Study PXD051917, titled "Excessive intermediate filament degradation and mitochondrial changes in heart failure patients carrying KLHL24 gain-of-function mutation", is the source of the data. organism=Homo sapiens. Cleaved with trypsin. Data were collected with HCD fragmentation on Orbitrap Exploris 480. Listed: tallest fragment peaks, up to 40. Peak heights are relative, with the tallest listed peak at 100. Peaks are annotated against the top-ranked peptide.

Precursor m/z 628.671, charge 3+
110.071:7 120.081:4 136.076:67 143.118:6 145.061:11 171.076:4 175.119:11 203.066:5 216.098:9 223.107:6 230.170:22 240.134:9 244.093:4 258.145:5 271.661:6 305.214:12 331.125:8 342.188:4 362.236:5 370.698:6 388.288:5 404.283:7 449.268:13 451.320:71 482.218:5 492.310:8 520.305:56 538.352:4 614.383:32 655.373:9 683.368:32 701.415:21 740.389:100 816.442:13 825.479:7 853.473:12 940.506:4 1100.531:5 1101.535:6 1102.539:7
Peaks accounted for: 136.08 imm(Y); 145.06 internal-SG; 203.07 internal-DS; 216.10 internal-SGA; 240.13 internal-GLS-18; 244.09 internal-GAD; 258.15 internal-GLS; 305.21 intact tag; 331.13 internal-SGAD; 362.24 b_1; 449.27 b_2; 451.32 y_1; 492.31 a_3; 520.31 b_3; 614.38 y_2; 655.37 a_4; 683.37 b_4; 701.42 y_3; 740.39 b_5; 816.44 y_4; 825.48 a_6; 853.47 b_6; 940.51 b_7
Top hit: (tmtpro)-GSAYGLSGADSYK(tmtpro) (confidence 99%)
Mods: a TMTpro tag on the N-terminus and a TMTpro tag on K13
Chemical formula: C71[13C]14H132N16[15N]4O27
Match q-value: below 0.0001
Source protein: RNA-binding protein 5 (RBM5, P52756)
Protein positions: 788-800
Taxon: Homo sapiens
Residues whose order the peaks leave open: G8-A9